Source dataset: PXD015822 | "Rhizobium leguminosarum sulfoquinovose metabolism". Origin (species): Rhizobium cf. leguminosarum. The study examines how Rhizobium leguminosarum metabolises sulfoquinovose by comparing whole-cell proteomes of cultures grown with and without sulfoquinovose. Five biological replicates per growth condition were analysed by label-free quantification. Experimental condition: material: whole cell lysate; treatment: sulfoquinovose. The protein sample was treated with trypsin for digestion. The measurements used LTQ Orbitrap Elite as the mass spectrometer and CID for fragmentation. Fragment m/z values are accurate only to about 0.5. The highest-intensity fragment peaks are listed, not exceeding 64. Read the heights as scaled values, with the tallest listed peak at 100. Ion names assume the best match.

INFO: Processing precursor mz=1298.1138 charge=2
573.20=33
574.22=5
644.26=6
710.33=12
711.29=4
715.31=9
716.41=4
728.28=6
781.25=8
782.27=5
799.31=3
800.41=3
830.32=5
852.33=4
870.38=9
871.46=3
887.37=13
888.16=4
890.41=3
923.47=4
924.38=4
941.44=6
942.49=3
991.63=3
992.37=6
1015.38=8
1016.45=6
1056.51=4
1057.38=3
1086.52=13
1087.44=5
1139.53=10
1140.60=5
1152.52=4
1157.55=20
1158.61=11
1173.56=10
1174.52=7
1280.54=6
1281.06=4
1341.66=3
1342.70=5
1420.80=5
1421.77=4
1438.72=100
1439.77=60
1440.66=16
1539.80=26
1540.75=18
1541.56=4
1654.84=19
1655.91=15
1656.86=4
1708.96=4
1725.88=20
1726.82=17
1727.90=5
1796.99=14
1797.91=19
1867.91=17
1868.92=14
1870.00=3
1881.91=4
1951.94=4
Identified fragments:
y5: 573.20
y6: 644.26
y7: 715.31
y8: 830.32
y9: 887.37
y10: 1015.38
y11: 1086.52
y12: 1173.56
y14: 1341.66
y15: 1438.72
y16: 1539.80
y17: 1654.84
y18: 1725.88
y19: 1796.99
y20: 1867.91
b7: 728.28
b8: 799.31
b9: 870.38
b10: 941.44
b11: 1056.51
b12: 1157.55
b18: 1708.96
b21: 1951.94
y15-H2O: 1420.80
b7-H2O: 710.33
b8-H2O: 781.25
b9-H2O: 852.33
b10-H2O: 923.47
b10-NH3: 924.38
b12-H2O: 1139.53
y5 M+1: 574.22
y7 M+1: 716.41
b9 M+1: 871.46
b10 M+1: 942.49
y10 M+1: 1016.45
b11 M+1: 1057.38
y11 M+1: 1087.44
b12 M+1: 1158.61
y12 M+1: 1174.52
y15 M+1: 1439.77
y16 M+1: 1540.75
y17 M+1: 1655.91
y18 M+1: 1726.82
y19 M+1: 1797.91
y20 M+1: 1868.92
Top hit: SVAEQNVAAADTPPASAQGDAAPAETR
Est. probability: 0.99
PTMs: none
Matched intensity: 86%
Bonds covered: 15 of 26
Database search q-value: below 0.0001
Order not fixed by the main ion series: S1-V7, P14-A15, P23-R27